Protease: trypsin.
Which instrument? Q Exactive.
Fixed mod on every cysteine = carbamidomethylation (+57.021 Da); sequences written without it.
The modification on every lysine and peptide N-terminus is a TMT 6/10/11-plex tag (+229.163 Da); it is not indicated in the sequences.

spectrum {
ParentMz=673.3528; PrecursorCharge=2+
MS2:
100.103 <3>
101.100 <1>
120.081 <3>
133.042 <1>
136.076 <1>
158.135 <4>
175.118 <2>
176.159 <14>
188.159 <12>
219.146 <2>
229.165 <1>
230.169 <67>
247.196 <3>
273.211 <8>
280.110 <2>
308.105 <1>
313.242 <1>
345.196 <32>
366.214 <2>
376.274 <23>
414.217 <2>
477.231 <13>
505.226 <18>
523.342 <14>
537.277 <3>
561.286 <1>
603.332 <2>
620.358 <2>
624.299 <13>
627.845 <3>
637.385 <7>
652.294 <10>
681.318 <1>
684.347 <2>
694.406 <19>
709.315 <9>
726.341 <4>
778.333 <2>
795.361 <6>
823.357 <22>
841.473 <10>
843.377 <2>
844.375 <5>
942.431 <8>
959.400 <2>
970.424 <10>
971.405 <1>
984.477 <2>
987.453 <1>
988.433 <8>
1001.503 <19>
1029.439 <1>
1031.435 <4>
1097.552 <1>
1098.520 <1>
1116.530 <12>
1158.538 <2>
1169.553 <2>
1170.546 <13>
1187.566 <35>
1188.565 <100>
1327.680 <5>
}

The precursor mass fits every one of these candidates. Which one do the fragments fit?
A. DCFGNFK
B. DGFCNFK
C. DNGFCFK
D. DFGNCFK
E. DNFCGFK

Result: A, DCFGNFK. b and y ions matched: 12 for A, 8 for B, 6 for C, 6 for D and 6 for E.

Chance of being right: 99%
Peaks accounted for:
m/z 376.274: y1
m/z 523.342: y2
m/z 637.385: y3
m/z 694.406: y4
m/z 841.473: y5
m/z 1001.503: y6
m/z 345.196: b1
m/z 505.226: b2
m/z 652.294: b3
m/z 709.315: b4
m/z 823.357: b5
m/z 970.424: b6
m/z 620.358: y3-17
m/z 984.477: y6-17
m/z 477.231: a2
m/z 624.299: a3
m/z 681.318: a4
m/z 795.361: a5
m/z 942.431: a6
m/z 120.081: F immonium
m/z 133.042: C(cam) immonium
m/z 230.169: intact tag